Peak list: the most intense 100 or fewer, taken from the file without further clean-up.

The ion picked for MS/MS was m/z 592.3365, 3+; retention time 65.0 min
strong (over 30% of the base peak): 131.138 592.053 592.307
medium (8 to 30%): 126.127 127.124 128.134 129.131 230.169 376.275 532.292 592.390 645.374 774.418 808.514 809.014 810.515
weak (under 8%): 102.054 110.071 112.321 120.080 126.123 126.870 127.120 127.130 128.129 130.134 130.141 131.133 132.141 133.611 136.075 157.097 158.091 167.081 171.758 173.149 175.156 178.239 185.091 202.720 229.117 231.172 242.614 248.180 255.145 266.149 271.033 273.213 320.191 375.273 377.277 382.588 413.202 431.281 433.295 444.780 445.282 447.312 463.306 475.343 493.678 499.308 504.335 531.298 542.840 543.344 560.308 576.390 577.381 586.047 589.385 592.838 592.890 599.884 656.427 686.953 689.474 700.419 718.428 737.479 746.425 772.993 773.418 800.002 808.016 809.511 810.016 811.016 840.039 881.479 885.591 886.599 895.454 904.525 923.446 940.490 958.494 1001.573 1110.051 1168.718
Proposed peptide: [+229.1629]-SGSALEPSVENVK[+229.1629]
Assignment confidence: secure, 99%
Modifications: a TMT 6/10/11-plex tag on the N-terminus and a TMT 6/10/11-plex tag on K13 | Formula: C71[13C]8H133N17[15N]2O26 | Mass error: -0.1 ppm | Cleavages seen: 9 of 12 | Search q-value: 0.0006 | Protein: protein-serine/threonine phosphatase (PPM1B, A0ABI7XXW5) | Precursor neutral mass: 1773.988 Da
Fragment matches: {"376.275": "y1+", "475.343": "y2+", "589.385": "y3+", "718.428": "y4+", "904.525": "y6+", "1001.573": "y7+", "532.292": "b4+", "645.374": "b5+", "774.418": "b6+", "958.494": "b8+", "700.419": "y4-H2O+", "940.490": "b8-H2O+", "746.425": "a6+", "413.202": "int. EPSV", "102.054": "imm(E)", "230.169": "whole tag", "126.123": "tag reporter", "126.127": "tag reporter", "127.120": "tag reporter", "127.124": "tag reporter", "127.130": "tag reporter", "128.129": "tag reporter", "128.134": "tag reporter", "129.131": "tag reporter", "130.134": "tag reporter", "130.141": "tag reporter", "131.133": "tag reporter", "131.138": "tag reporter", "132.141": "tag reporter 13C", "231.172": "whole tag 13C", "377.277": "y1+ 13C"}

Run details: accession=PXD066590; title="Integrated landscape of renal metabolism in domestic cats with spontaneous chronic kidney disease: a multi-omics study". Derived from Felis catus. Sample conditions: material: kidney cortex. Proteolysis was carried out with trypsin. Instrument: Orbitrap Fusion Lumos.